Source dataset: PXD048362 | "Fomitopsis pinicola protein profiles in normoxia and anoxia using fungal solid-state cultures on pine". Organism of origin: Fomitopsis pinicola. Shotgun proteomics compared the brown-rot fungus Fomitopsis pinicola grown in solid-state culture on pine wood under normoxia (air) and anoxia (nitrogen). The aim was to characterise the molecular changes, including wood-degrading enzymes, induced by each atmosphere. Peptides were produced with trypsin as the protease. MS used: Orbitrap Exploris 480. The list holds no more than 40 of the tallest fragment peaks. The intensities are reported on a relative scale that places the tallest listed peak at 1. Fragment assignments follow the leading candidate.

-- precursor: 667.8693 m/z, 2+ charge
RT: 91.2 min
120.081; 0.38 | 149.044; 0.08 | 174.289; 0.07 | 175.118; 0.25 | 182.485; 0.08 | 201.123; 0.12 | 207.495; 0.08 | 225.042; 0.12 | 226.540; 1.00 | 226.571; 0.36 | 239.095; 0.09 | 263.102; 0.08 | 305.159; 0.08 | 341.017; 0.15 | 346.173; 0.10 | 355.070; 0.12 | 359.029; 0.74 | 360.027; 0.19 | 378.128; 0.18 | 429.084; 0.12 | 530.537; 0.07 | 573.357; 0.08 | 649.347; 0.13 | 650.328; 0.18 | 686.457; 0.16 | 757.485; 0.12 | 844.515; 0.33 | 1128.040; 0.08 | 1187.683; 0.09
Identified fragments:
mz,ion
175.118,y1 +R
686.457,y6
757.485,y7 +A
844.515,y8 +S
1187.683,y11 +DDL
263.102,b2 +FD
378.128,b3 +D
120.081,F immonium
Leading candidate: FDDLSALSLVVR [very strong]
Molecular formula: C60H99N15O19
Theoretical neutral mass: 1333.7242 Da
Error: -0.1 ppm
Share of listed intensity explained: 28%
Stretches of unproven order: L7-V11